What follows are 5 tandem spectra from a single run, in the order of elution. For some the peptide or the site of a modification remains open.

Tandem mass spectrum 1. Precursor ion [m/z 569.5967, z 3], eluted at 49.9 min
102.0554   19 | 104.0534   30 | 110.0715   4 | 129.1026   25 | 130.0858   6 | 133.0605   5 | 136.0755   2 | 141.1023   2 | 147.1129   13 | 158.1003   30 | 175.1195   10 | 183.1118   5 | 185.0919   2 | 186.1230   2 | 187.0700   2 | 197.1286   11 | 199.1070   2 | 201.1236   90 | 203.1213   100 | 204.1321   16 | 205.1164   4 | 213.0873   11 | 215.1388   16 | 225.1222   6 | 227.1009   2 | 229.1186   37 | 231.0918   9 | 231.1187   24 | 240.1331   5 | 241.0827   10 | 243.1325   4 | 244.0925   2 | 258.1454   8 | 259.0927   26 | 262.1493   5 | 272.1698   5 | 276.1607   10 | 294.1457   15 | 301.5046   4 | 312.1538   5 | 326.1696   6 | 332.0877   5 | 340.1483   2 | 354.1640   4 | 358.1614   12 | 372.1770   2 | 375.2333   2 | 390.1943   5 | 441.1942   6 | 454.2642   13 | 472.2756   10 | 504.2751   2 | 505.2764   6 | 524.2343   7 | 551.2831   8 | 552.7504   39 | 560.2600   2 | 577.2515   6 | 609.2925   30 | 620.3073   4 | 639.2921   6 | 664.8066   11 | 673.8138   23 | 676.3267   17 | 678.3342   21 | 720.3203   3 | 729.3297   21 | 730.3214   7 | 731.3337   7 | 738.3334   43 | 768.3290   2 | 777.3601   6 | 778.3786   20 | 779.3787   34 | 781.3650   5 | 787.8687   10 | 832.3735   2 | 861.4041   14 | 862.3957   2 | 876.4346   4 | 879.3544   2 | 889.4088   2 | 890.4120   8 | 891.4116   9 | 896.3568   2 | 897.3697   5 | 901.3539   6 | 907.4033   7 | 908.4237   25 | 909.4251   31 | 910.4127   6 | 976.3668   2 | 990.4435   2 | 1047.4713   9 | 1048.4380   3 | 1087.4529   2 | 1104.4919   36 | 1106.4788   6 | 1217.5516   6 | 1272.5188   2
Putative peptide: MVEEIGGEGEREGEGK as its M+1 isotope (confidence 90%)
PTMs: none
Chemical formula: C68H112N20O29S
Peak labels: {"147.1129": "y1", "204.1321": "y2", "390.1943": "y4", "861.4041": "y8", "990.4435": "y9", "1047.4713": "y10", "524.2343": "y10 2+", "1104.4919": "y11", "552.7504": "y11 2+", "609.2925": "y12 2+", "673.8138": "y13 2+", "738.3334": "y14 2+", "787.8687": "y15 2+", "231.1187": "b2", "129.1026": "y1-H2O", "130.0858": "y1-NH3", "186.1230": "y2-H2O", "664.8066": "y13-H2O 2+", "729.3297": "y14-H2O 2+", "203.1213": "a2", "244.0925": "int(GGE)", "340.1483": "int(VEE-H2O)", "354.1640": "int(EEI-H2O)", "358.1614": "int(VEE)", "372.1770": "int(EEI)", "102.0554": "E immonium", "104.0534": "M immonium"}

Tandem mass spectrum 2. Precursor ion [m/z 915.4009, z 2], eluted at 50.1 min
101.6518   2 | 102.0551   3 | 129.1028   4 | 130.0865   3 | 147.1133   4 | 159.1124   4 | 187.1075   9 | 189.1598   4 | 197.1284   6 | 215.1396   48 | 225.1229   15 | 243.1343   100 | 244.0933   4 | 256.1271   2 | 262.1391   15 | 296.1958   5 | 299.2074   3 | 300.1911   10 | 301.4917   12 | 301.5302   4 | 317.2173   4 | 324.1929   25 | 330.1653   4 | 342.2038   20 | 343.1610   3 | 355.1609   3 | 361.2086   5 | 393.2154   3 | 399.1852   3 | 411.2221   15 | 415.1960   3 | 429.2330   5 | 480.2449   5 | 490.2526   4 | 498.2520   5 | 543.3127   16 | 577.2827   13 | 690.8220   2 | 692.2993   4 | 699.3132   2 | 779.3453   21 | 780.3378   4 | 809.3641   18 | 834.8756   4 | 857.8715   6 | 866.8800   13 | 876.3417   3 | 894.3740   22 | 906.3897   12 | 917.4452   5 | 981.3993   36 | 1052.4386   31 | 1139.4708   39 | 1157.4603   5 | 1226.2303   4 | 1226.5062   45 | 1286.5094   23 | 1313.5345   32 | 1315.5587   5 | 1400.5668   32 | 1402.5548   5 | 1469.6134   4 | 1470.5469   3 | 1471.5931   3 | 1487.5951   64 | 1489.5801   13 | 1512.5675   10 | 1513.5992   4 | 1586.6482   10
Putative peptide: ELVSSSSSASDSDSEVDK as its M+1 isotope (confidence 99%)
PTMs: none
Chemical formula: C71H117N19O37
Peak labels: {"147.1133": "y1", "262.1391": "y2", "361.2086": "y3", "490.2526": "y4", "577.2827": "y5", "692.2993": "y6", "779.3453": "y7", "894.3740": "y8", "981.3993": "y9", "1052.4386": "y10", "1139.4708": "y11", "1226.5062": "y12", "1313.5345": "y13", "1400.5668": "y14", "1487.5951": "y15", "1586.6482": "y16", "243.1343": "b2", "342.2038": "b3", "429.2330": "b4", "129.1028": "y1-H2O", "130.0865": "y1-NH3", "1469.6134": "y15-H2O", "1470.5469": "y15-NH3", "225.1229": "b2-H2O", "324.1929": "b3-H2O", "411.2221": "b4-H2O", "498.2520": "b5-H2O", "102.0551": "a1", "215.1396": "a2", "906.3897": "precursor-NH3 2+", "159.1124": "int(VS-CO)", "187.1075": "int(VS)", "300.1911": "int(LVS)"}

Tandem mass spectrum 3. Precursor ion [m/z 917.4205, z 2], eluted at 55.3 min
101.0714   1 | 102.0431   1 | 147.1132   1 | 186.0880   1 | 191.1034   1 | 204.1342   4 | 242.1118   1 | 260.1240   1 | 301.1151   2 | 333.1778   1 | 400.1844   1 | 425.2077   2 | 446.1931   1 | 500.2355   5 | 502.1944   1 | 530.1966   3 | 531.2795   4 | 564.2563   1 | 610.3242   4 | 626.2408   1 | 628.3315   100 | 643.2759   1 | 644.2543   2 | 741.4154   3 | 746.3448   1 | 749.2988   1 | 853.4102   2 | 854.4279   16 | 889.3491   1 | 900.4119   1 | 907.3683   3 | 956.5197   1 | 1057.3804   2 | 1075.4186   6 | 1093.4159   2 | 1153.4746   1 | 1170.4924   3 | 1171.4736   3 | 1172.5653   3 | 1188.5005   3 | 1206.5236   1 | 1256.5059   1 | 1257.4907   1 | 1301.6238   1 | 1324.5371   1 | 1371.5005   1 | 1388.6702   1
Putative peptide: N(+0.98)ATGTSESENTIPPTEGK (confidence 75%)
Peak labels: {"147.1132": "y1", "204.1342": "y2", "333.1778": "y3", "531.2795": "y5", "628.3315": "y6", "741.4154": "y7", "956.5197": "y9", "1172.5653": "y11", "1301.6238": "y12", "1388.6702": "y13", "446.1931": "b5", "749.2988": "b8", "1093.4159": "b11", "1206.5236": "b12", "610.3242": "y6-H2O", "644.2543": "b7-H2O", "1075.4186": "b11-H2O", "1188.5005": "b12-H2O", "260.1240": "a3", "425.2077": "int(PPTE)"}

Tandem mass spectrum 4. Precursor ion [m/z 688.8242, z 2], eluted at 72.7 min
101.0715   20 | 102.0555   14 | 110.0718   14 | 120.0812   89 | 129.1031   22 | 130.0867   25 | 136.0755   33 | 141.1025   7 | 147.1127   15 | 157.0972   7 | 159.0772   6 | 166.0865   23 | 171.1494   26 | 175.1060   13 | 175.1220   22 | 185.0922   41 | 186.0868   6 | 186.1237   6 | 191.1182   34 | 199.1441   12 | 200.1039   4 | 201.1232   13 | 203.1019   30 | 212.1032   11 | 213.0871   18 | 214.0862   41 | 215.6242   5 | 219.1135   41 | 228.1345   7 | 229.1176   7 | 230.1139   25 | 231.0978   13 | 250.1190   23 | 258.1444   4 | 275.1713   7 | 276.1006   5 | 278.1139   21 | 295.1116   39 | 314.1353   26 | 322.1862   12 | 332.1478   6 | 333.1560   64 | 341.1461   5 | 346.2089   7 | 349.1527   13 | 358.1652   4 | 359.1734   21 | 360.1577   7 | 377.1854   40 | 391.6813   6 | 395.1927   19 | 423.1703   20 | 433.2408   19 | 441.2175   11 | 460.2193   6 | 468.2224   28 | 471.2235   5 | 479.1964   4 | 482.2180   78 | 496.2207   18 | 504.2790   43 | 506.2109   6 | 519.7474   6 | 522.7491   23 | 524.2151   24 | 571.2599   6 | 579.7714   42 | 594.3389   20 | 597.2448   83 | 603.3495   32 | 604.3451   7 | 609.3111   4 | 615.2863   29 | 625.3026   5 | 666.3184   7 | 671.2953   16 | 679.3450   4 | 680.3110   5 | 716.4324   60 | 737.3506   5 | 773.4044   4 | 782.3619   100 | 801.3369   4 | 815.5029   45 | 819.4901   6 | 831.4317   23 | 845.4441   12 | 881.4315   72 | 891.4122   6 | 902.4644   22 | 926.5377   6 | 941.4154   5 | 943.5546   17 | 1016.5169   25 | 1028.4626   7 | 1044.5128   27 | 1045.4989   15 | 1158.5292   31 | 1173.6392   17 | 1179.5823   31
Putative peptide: FANYVK(+58.01)NC(+57.02)FR (confidence 75%)
Peak labels: {"175.1220": "y1", "322.1862": "y2", "482.2180": "y3", "782.3619": "y5", "391.6813": "y5 2+", "881.4315": "y6", "441.2175": "y6 2+", "1044.5128": "y7", "522.7491": "y7 2+", "1158.5292": "y8", "579.7714": "y8 2+", "615.2863": "y9 2+", "219.1135": "b2", "333.1560": "b3", "496.2207": "b4", "571.2599": "y8-NH3 2+", "479.1964": "b4-NH3", "191.1182": "a2", "468.2224": "a4", "680.3110": "precursor-NH3 2+", "349.1527": "int(ANY)", "120.0812": "F immonium", "136.0755": "Y immonium"}

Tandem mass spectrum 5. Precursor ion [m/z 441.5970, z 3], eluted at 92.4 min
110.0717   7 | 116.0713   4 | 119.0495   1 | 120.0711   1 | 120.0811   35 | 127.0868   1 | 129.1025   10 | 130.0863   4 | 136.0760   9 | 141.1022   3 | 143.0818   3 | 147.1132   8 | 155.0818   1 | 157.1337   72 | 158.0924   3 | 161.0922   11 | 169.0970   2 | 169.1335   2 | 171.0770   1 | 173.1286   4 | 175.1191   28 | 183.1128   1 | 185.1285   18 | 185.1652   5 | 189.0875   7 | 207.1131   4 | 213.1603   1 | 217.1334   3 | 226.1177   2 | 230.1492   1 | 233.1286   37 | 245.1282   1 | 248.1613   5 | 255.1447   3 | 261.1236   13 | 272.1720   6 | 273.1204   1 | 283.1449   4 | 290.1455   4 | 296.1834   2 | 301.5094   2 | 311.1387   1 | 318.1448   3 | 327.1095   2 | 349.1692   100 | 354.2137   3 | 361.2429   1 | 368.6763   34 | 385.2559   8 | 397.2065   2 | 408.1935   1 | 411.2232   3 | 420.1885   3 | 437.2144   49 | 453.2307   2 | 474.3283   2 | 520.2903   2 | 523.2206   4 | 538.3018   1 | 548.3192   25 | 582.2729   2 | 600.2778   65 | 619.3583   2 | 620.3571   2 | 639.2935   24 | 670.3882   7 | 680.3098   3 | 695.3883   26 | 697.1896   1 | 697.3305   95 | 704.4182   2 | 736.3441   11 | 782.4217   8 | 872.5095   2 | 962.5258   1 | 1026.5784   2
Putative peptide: KPAGPS(-18.01)VTELITK (confidence 25%) or KPAGPSVT(-18.01)ELITK (confidence 10%)
Localization is not certain.
Peak labels, assuming the first: {"147.1132": "y1", "248.1613": "y2", "361.2429": "y3", "474.3283": "y4", "704.4182": "y6", "872.5095": "y8", "1026.5784": "y10", "354.2137": "b4", "520.2903": "b6", "619.3583": "b7", "962.5258": "b10", "538.3018": "b11 2+", "129.1025": "y1-H2O", "130.0863": "y1-NH3", "230.1492": "y2-H2O", "116.0713": "y2-NH3 2+", "169.0970": "b4-NH3 2+", "217.1334": "b5-H2O 2+"}

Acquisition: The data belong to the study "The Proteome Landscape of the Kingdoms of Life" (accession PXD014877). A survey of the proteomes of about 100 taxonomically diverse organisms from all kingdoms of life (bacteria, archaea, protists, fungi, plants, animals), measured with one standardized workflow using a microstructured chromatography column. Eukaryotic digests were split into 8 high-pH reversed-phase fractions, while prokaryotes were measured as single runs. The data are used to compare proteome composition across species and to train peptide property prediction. Experimental condition: organism: Gallus gallus; fraction: high-pH fraction 7. Protein cleavage by trypsin. Measured on Q Exactive (HCD).